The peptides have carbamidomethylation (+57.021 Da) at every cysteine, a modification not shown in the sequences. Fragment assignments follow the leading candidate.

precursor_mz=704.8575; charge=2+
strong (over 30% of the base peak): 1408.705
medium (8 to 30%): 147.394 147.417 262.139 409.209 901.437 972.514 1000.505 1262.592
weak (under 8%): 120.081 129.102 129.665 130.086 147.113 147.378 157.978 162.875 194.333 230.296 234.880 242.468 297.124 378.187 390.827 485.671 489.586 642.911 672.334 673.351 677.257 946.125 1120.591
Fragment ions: 147.113 (y1 +K), 262.139 (y2 +D), 409.209 (y3 +F), 672.334 (b6), 901.437 (b8 +TQ), 1000.505 (b9 +V), 1262.592 (b11 +FD), 129.102 (y1-H2O), 130.086 (y1-NH3), 378.187 (b7-H2O++), 972.514 (a9), 1408.705 (precursor), 120.081 (immonium F)
Candidates, best first:
* RVSEEATQVFDK: very likely, 90%
Chemical formula: C60H97N17O22; Theoretical neutral mass: 1407.6994 Da; Share of listed intensity explained: 75%; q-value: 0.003; Source protein: KAT8 regulatory NSL complex subunit 1 (LOC113505753, A0A7E5WU47); Organism: Trichoplusia ni

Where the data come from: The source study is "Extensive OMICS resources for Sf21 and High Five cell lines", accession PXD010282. The study's record names Spodoptera frugiperda and Trichoplusia ni. Recorded for this sample: strain: High Five; material: cells; extract: tryptic peptides, high pH reversed-phase prefractionated; method: MaxQuant Andromeda peak list, HCD FTMS. Protease for the digest: trypsin. Where isotope peaks gave a fragment's charge, it was converted to its singly charged m/z.